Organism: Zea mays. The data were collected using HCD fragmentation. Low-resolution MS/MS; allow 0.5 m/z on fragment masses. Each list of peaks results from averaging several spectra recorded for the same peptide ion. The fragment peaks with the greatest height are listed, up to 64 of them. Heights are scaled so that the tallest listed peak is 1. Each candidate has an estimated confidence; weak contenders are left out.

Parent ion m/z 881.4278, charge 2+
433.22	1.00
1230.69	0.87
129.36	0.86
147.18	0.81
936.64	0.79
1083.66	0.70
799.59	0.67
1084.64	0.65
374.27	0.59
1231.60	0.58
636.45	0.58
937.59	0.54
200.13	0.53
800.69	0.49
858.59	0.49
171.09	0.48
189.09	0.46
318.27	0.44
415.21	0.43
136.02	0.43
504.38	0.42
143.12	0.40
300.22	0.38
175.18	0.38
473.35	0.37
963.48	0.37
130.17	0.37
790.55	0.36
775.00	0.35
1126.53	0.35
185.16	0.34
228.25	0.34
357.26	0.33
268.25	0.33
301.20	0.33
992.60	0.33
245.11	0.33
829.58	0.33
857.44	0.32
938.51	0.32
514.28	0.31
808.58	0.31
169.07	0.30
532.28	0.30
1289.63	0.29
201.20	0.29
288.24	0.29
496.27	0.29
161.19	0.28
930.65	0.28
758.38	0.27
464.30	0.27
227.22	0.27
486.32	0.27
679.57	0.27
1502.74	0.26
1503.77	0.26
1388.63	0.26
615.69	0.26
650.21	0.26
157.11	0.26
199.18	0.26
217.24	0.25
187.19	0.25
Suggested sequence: STEDVFFHYYVNLK (confidence 0.99)
Modified residues: none
Chemical formula: C84H116N18O24
Calculated mass: 1760.8410 Da
Bond coverage: 12 of 13
Order taken from the database: S1-T2
Assignments:
433.22	1.00 (b4)
1230.69	0.87 (y9)
129.36	0.86 (none)
147.18	0.81 (y1)
936.64	0.79 (y7)
1083.66	0.70 (y8)
799.59	0.67 (y6)
1084.64	0.65 (none)
374.27	0.59 (y3)
1231.60	0.58 (y9 13C)
636.45	0.58 (y5)
937.59	0.54 (y7 13C)
200.13	0.53 (none)
800.69	0.49 (none)
858.59	0.49 (none)
171.09	0.48 (b2-H2O)
189.09	0.46 (b2)
318.27	0.44 (b3)
415.21	0.43 (b4-H2O)
136.02	0.43 (immonium Y)
504.38	0.42 (none)
143.12	0.40 (none)
300.22	0.38 (b3-H2O)
175.18	0.38 (none)
473.35	0.37 (y4)
963.48	0.37 (b8)
130.17	0.37 (none)
790.55	0.36 (none)
775.00	0.35 (none)
1126.53	0.35 (b9)
185.16	0.34 (none)
228.25	0.34 (none)
357.26	0.33 (none)
268.25	0.33 (none)
301.20	0.33 (none)
992.60	0.33 (none)
245.11	0.33 (none)
829.58	0.33 (none)
857.44	0.32 (none)
938.51	0.32 (none)
514.28	0.31 (b5-H2O)
808.58	0.31 (b13 2+)
169.07	0.30 (none)
532.28	0.30 (b5)
1289.63	0.29 (b10)
201.20	0.29 (none)
288.24	0.29 (none)
496.27	0.29 (none)
161.19	0.28 (a2)
930.65	0.28 (none)
758.38	0.27 (none)
464.30	0.27 (none)
227.22	0.27 (none)
486.32	0.27 (none)
679.57	0.27 (none)
1502.74	0.26 (b12)
1503.77	0.26 (b12 13C)
1388.63	0.26 (b11)
615.69	0.26 (y9 2+)
650.21	0.26 (none)
157.11	0.26 (none)
199.18	0.26 (none)
217.24	0.25 (none)
187.19	0.25 (none)